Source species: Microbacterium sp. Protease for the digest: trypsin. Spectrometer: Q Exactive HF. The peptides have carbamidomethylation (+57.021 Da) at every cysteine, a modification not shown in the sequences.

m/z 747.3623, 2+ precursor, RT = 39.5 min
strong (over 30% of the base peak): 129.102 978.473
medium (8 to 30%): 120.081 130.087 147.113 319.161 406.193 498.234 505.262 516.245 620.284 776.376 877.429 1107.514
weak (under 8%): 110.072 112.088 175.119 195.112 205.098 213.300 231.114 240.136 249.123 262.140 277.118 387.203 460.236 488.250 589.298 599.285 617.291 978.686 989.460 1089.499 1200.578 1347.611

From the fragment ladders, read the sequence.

Neutral precursor mass: 1492.710 Da, from m/z 747.3623 at charge 2+.

Beginning at water plus a proton (19.018), read the y ions from the C-terminus:
y1 147.113: +128.095 = K
y2 262.140: +115.027 = D
y3 319.161: +57.021 = G
y4 406.193: +87.032 = S
y5 505.262: +99.069 = V
y6 620.284: +115.022 = D
y? 776.376: +156.092 = a gap consistent with R, or G + V
y? 877.429: +101.053 = T
y? 978.473: +101.044 = T
y? 1107.514: +129.041 = E
Spacing between the final y ion and MH+: 386.20 = an unresolved gap

b ions, from the N-terminus, starting at a proton (1.007):
b? 387.203: +386.196 = an unresolved gap
b? 516.245: +129.042 = E
b? 617.291: +101.046 = T
b? 989.460: +372.169 = tentatively W + W
b? 1347.611: +358.151 = an unresolved gap
Gap from the last b ion to MH+ - H2O: 128.10 = K

The steps fix [386.196]ETT[156.092]DVSGDK, where a mass stands for residues that they leave open.

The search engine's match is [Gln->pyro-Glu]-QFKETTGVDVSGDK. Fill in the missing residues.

The gap of 386.196 is [Gln->pyro-Glu]-QFK, calculated 386.195.
The gap of 156.092 is GV, calculated 156.090.
Its calculated mass is 1492.705 Da, and the precursor gives 1492.710.

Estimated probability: 99%
Assigned peaks: 129.102 y1-H2O, 978.473 y10, 877.429 y9, 406.193 y4, 516.245 b4, 776.376 y8, 1107.514 y11, 505.262 y5, 498.234 b4-H2O, 147.113 y1, 620.284 y6, 319.161 y3, 120.081 immonium F, 130.087 y1-NH3, 617.291 b5, 387.203 b3, 262.140 y2, 1089.499 y11-H2O, 989.460 b9, 1347.611 b13, 488.250 a4, 599.285 b5-H2O, 231.114 a2, 589.298 a5